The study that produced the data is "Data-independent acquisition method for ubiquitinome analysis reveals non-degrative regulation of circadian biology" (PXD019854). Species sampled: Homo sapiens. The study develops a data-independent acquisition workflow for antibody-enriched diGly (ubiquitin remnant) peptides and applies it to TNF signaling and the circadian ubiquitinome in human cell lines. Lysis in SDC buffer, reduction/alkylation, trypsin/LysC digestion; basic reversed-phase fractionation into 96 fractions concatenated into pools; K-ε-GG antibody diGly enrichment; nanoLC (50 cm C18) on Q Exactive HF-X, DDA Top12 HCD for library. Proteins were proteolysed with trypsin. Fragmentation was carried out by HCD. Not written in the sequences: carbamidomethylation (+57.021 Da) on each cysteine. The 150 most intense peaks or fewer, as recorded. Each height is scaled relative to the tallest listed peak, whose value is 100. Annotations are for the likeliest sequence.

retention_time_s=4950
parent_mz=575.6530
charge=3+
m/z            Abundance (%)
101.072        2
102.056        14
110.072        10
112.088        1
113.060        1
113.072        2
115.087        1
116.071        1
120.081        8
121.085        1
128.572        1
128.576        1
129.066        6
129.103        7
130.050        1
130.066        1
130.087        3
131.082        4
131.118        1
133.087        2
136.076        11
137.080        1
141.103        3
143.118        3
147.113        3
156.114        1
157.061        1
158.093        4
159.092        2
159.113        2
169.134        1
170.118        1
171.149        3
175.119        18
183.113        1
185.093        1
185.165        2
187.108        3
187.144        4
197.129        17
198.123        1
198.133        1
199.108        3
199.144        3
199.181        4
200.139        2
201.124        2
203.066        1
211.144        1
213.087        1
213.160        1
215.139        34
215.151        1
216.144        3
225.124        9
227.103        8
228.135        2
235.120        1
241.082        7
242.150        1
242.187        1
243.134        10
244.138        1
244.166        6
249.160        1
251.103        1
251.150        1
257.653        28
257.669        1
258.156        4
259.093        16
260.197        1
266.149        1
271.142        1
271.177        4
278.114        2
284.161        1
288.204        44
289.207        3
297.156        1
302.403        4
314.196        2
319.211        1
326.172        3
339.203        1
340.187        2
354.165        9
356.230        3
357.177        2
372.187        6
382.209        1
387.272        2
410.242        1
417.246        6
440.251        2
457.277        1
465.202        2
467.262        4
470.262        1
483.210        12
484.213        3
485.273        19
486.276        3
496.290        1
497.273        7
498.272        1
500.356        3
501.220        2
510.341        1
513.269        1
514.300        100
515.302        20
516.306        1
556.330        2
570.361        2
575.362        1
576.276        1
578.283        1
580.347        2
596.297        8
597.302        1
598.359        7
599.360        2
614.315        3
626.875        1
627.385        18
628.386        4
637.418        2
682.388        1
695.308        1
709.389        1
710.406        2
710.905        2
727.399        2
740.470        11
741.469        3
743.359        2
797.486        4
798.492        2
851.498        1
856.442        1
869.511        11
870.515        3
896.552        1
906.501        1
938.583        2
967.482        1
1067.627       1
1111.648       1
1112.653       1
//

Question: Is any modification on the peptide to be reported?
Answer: Yes - a diglycine remnant of ubiquitin on K6.

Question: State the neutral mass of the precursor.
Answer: 1723.937 Da, i.e. (m/z − 1.00728) × 3.

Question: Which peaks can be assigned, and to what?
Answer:
m/z 175.119: y1 +R
m/z 288.204: y2 +I
m/z 417.246: y3 +E
m/z 514.300: y4 +P
m/z 257.653: y4^2+
m/z 627.385: y5 +L
m/z 314.196: y5^2+
m/z 740.470: y6 +L
m/z 869.511: y7 +E
m/z 1111.648: y8 +K(gg)
m/z 556.330: y8^2+
m/z 243.134: b2 +EI
m/z 501.220: b4 +EE
m/z 856.442: b6 +LK(gg)
m/z 158.093: y1-NH3
m/z 271.177: y2-NH3
m/z 496.290: y4-H2O
m/z 497.273: y4-NH3
m/z 851.498: y7-H2O
m/z 225.124: b2-H2O
m/z 354.165: b3-H2O
m/z 483.210: b4-H2O
m/z 596.297: b5-H2O
m/z 967.482: b7-H2O
m/z 102.056: a1
m/z 215.139: a2
m/z 199.108: int(PE-CO)
m/z 211.144: int(LP)
m/z 227.103: int(PE)
m/z 241.082: int(EE-H2O)
m/z 259.093: int(EE)
m/z 340.187: int(LPE)
m/z 356.230: int(LK(gg))
m/z 372.187: int(K(gg)E)
m/z 467.262: int(ELK(gg)-H2O)
m/z 485.273: int(ELK(gg))
m/z 598.359: int(LK(gg)EL)
m/z 614.315: int(EELK(gg))
m/z 112.088: immonium R-NH3
m/z 216.144: a2 isotope
m/z 244.138: b2 isotope
m/z 258.156: y4^2+ isotope
m/z 289.207: y2 isotope
m/z 484.213: b4-H2O isotope
m/z 486.276: int(ELK(gg)) isotope
m/z 498.272: y4-NH3 isotope
m/z 515.302: y4 isotope
m/z 516.306: y4 2nd isotope
m/z 597.302: b5-H2O isotope
m/z 599.360: int(LK(gg)EL) isotope
m/z 628.386: y5 isotope
m/z 741.469: y6 isotope
m/z 870.515: y7 isotope
m/z 1112.653: y8 isotope

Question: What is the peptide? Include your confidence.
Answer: EIEELK(gg)ELLPEIR
Assignment confidence: 0.99

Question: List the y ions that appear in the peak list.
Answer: y1, y2, y3, y4, y5, y6, y7 and y8.

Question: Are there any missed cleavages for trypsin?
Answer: None.